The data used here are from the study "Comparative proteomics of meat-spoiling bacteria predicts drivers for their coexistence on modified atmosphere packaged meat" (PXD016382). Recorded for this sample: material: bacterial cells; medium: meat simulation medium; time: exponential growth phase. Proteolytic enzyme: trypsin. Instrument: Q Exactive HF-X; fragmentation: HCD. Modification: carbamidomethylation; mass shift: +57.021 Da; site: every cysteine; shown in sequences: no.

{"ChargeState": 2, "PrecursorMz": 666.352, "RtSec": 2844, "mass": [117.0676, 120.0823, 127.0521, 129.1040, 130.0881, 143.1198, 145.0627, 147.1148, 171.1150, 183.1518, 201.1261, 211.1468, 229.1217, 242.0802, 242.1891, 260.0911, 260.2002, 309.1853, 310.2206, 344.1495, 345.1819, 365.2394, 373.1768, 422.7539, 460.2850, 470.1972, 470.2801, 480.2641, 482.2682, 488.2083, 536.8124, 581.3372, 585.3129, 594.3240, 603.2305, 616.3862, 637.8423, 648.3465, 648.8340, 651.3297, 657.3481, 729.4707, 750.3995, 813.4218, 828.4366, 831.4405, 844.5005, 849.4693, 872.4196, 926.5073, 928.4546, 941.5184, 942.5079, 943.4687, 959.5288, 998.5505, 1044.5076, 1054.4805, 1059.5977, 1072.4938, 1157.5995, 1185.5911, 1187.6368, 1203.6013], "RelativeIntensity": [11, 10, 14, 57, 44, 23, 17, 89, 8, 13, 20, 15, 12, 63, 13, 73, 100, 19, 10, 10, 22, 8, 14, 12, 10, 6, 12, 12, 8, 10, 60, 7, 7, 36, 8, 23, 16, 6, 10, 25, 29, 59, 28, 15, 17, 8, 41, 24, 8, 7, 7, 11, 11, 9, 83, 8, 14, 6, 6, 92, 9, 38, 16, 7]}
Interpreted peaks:
260.2002: y_2
147.1148: y_1
959.5288: y_8
260.0911: b_3
242.0802: b_3-18
536.8124: y_9^2
729.4707: y_6
129.1040: y_1-18
130.0881: y_1-17
844.5005: y_7
1185.5911: b_11
594.3240: y_10^2
657.3481: p-18^2
616.3862: y_5
345.1819: a_4
201.1261: internal DL-28
145.0627: b_2
637.8423: y_11^2
1187.6368: y_10
127.0521: b_2-18
373.1768: b_4
242.1891: y_2-18
470.2801: internal IRAE
480.2641: y_8^2
422.7539: y_7^2
229.1217: internal DL
941.5184: y_8-18
942.5079: y_8-17
117.0676: a_2
488.2083: b_5
344.1495: internal DLD
460.2850: y_4
1157.5995: a_11
943.4687: b_9
872.4196: b_8
365.2394: y_6^2
603.2305: b_6
470.1972: b_5-18
Top candidate: GSDLDDIRAELK 99%
Modified residues: none; Chemical formula: C55H94N16O22; Monoisotopic mass: 1330.6729 Da; Share of listed intensity explained: 73%; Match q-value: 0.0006; Protein: YtxH domain-containing protein (RAK27_06805, A0AAW9K207); Residues: 96-107; Neutral mass: 1330.689 Da; Specificity: one end was not made by the enzyme; Stretches of unproven order: none